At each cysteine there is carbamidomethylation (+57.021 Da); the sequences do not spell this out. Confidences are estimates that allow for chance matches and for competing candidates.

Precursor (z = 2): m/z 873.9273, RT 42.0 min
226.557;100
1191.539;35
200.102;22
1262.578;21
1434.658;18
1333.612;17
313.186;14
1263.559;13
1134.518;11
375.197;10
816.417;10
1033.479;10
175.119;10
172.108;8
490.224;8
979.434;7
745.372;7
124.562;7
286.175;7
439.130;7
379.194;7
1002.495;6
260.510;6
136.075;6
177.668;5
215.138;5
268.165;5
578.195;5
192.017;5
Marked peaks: y1 (175.119), y3 (375.197), y4 (490.224), y8 (816.417), y10 (1033.479), y11 (1134.518), y12 (1191.539), y13 (1262.578), y14 (1333.612), y15 (1434.658), b2 (200.102), b3 (313.186), a2 (172.108), internal IT (215.138), internal AIT-18 (268.165), internal AIT (286.175)
Best candidate: QAITAAGTGCAAALDAER - 99%
Elemental formula: C70H119N23O27S
Calculated mass: 1745.8366 Da
Precursor error: +1.9 ppm
Backbone bonds with an ion: 11 of 17
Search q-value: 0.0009
Residues whose order the peaks leave open: Q1-A2, G9-C10, A11-L14, A16-E17

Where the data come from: Conditions of this sample: material: tomb wall material. The peptides result from digestion with trypsin. Note that the data were acquired on Orbitrap Exploris 480 with HCD fragmentation.